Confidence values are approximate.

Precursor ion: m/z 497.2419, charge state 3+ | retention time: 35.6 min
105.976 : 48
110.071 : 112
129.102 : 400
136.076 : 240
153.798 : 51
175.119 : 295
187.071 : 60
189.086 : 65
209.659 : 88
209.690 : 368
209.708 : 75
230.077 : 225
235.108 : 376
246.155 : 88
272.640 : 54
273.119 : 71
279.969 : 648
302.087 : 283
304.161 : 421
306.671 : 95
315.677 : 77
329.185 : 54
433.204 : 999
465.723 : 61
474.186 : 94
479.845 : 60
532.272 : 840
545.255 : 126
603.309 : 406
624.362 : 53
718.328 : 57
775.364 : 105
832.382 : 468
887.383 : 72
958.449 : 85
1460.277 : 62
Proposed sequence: VKDDSIGGDAVEER (high)
PTMs: none
Order not fixed by the main ion series: V1-S5, G8-D9
Labelled peaks:
175.119,y1
187.071,internal-DA
230.077,internal-GGD
304.161,y2
433.204,y3
532.272,y4
545.255,b5
603.309,y5
775.364,y7
832.382,y8
958.449,b10

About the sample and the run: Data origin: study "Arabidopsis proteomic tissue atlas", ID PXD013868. Sample source (organism): Arabidopsis thaliana. Protease for the digest: trypsin. Tandem mass spectra were obtained on Q Exactive HF by means of HCD fragmentation.